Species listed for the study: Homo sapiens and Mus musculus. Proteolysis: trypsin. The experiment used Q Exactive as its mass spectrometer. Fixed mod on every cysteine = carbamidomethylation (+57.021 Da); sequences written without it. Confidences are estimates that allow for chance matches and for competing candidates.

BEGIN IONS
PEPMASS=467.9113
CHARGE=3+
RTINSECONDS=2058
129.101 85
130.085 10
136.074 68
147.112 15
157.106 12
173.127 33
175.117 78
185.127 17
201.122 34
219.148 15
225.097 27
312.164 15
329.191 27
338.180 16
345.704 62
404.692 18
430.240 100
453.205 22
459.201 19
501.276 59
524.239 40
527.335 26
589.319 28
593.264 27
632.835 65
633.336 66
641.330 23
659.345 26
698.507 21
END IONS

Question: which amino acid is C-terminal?
Arginine, i.e. R.

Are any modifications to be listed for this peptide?
No.

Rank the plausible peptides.
HSLASSEYPVRR
Probability correct: 99%
Alternative assignments: none in contention

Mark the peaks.
175.117 y1 | 527.335 y4 | 345.704 y5++ | 589.319 y10++ | 632.835 y11++ | 225.097 b2 | 338.180 b3 | 157.106 y1-H2O | 136.074 immonium Y | 633.336 y11++ isotope

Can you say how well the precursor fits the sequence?
We calculate m/z 467.9126, so the error is -2.8 ppm.